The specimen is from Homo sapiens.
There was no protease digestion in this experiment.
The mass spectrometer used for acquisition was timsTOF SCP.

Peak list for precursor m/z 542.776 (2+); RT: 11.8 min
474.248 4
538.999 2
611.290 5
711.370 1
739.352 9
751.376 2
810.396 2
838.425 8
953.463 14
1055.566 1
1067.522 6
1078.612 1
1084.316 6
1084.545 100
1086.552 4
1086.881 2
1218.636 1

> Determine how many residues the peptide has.
A total of 9 residues.

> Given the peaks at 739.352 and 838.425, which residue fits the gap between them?
The match is valine (V): gap 99.073, residue mass 99.068.

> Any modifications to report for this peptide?
None.

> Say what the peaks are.
ion	m/z
b4	474.248
b5	611.290
b6	739.352
b7	838.425
b8	953.463
y7-NH3	810.396
a6	711.370
prec	1084.545

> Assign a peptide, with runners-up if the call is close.
RTSEHQVDL
Confidence: 99%

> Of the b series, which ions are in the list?
b4, b5, b6, b7 and b8.

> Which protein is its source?
Rho guanine nucleotide exchange factor 28 (ARHGEF28, Q8N1W1), residues 1604 to 1612.

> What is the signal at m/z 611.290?
m/z 611.290 is b5: the first 5 residues (RTSEH), charge 1+.